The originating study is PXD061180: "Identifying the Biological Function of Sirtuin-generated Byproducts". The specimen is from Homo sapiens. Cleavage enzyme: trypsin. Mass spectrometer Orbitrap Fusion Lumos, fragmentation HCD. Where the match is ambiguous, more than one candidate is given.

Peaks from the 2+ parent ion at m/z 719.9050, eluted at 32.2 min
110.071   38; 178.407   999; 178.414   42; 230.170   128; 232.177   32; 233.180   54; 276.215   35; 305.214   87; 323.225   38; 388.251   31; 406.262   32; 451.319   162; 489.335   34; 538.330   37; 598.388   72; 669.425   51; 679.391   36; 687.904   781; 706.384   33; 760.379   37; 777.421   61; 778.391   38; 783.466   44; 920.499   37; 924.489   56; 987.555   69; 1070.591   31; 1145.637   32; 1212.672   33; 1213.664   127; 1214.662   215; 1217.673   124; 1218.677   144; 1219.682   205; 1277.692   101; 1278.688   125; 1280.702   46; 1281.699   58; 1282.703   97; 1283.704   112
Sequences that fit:
- (+304.21)-M(+15.99)GFNAFK(+304.21): high
Chemical formula: C54[13C]14H105N11[15N]4O16S
Theoretical neutral mass: 1437.7936 Da
Mass error: +1.3 ppm
Explained intensity: 31%
Bonds covered: 5 of 6
Protein: Grancalcin (GCA, P28676)
Protein's organism: Homo sapiens
Order taken from the database: G2-F3
Explained peaks: {"305.214": "whole tag", "451.319": "y1", "598.388": "y2", "669.425": "y3", "687.904": "precursor-CH4SO++", "706.384": "b4-CH4SO", "777.421": "b5-CH4SO", "783.466": "y4", "924.489": "b6-CH4SO", "987.555": "y6"}